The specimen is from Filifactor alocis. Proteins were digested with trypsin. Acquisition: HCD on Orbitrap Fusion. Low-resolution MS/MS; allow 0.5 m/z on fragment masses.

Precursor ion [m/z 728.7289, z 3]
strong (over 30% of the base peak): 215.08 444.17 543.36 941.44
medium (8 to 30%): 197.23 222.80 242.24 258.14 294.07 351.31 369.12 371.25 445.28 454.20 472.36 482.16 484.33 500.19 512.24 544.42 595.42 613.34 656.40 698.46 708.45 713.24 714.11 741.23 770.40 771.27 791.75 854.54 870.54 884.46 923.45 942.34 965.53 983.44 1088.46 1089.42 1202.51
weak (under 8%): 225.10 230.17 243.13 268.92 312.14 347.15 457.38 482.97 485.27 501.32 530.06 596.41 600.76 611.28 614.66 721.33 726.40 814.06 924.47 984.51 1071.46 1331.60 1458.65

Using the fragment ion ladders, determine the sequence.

The precursor sits at m/z 728.7289 with charge 3+, so the neutral mass is 2183.165 Da.

Stepping through the y ions from the C-terminus, beginning from water plus a proton (19.018):
y? 347.15: +328.13 = a stretch of undetermined residues
y? 444.17: +97.02 = P
y? 543.36: +99.19 = V
y? 656.40: +113.04 = L/I
y? 713.24: +56.84 = G
y? 770.40: +57.16 = G
y? 884.46: +114.06 = N
y? 941.44: +56.98 = G
y? 1088.46: +147.02 = F
y? 1458.65: +370.19 = a stretch of undetermined residues
Intact peptide (MH+) less the final y ion: 725.52 = a stretch of undetermined residues

The b ladder begins at 1.007 (a proton) and is read from the N-terminus:
b2 243.13: +242.12 = a gap that fits E + L/I, or K/Q + N (order open)
b? 500.19: +257.06 = a gap that fits A + W, or C(+57.02) + P, or E + K/Q, or R + T (order open)
b? 613.34: +113.15 = L/I
b? 726.40: +113.06 = L/I
b? 854.54: +128.14 = K/Q
b? 983.44: +128.90 = E

Given the precursor mass, the b ion at 983.44 and the y ion at 1088.46 break bonds that are 113.28 apart: L/I

Putting the steps together: <gap 242.12><gap 257.06>LL(K/Q)ELFGNGGLVP<gap 328.13>. This is not a full sequence. L is written for L/I.

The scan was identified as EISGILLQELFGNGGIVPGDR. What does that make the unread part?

The gap of 242.12 is EI, calculated 242.127.
The gap of 257.06 is SGI, calculated 257.138.
The gap of 328.13 is GDR, calculated 328.150.
The whole peptide comes to 2183.159 Da, against 2183.165 measured.

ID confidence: near certain
Identified fragments:
| m/z | ion |
|---|---|
| 347.15 | y3 |
| 444.17 | y4 |
| 222.80 | y4(2+) |
| 543.36 | y5 |
| 656.40 | y6 |
| 713.24 | y7 |
| 770.40 | y8 |
| 884.46 | y9 |
| 941.44 | y10 |
| 1088.46 | y11 |
| 1458.65 | y14 |
| 243.13 | b2 |
| 500.19 | b5 |
| 613.34 | b6 |
| 726.40 | b7 |
| 854.54 | b8 |
| 983.44 | b9 |
| 923.45 | y10-H2O |
| 1071.46 | y11-NH3 |
| 225.10 | b2-H2O |
| 312.14 | b3-H2O |
| 369.12 | b4-H2O |
| 482.16 | b5-H2O |
| 965.53 | b9-H2O |
| 215.08 | a2 |
| 445.28 | y4 M+1 |
| 482.97 | b5-H2O M+1 |
| 544.42 | y5 M+1 |
| 714.11 | y7 M+1 |
| 771.27 | y8 M+1 |
| 924.47 | y10-H2O M+1 |
| 942.34 | y10 M+1 |
| 984.51 | b9 M+1 |